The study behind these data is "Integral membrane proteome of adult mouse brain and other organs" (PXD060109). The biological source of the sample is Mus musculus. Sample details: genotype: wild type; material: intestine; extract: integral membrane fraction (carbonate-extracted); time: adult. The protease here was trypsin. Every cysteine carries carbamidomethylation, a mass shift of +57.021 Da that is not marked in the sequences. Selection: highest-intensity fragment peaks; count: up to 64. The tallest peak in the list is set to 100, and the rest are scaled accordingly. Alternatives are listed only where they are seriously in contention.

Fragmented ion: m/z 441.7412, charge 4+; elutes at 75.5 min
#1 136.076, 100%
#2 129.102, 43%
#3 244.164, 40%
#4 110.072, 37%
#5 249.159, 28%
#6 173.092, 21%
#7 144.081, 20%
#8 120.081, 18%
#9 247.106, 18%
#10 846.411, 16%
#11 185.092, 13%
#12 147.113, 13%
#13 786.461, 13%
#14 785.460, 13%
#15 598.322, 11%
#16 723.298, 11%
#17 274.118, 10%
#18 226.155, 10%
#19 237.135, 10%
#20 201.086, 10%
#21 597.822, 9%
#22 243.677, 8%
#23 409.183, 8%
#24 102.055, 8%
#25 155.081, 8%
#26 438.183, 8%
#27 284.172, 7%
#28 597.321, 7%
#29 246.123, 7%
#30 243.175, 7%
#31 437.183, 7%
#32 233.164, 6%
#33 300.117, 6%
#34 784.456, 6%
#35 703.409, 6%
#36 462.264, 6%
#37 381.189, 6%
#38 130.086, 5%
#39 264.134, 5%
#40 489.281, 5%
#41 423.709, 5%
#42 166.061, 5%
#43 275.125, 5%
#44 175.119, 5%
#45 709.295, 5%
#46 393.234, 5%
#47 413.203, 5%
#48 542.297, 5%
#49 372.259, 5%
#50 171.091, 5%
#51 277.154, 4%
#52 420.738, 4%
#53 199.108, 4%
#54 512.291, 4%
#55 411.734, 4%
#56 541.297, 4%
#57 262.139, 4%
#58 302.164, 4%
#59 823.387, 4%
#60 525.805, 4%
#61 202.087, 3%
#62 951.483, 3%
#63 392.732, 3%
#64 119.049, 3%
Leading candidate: DPPEKFPLHTINTVR (prob. 90%)
Elemental formula: C80H126N22O23 | Precursor mass error: -0.5 ppm | Explained intensity: 15% | Bonds covered: 5 of 14 | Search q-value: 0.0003 | Neutral mass: 1762.936 Da | Residues the ladder does not order: D1-F6, P7-L8, T10-I11, N12-V14
Identified fragments: [(102.055, "E immonium"), (110.072, "H immonium"), (120.081, "F immonium"), (175.119, "y1"), (185.092, "a2"), (411.734, "y7-H2O(2+)"), (420.738, "y7(2+)"), (489.281, "y4"), (525.805, "y9(2+)"), (703.409, "y6")]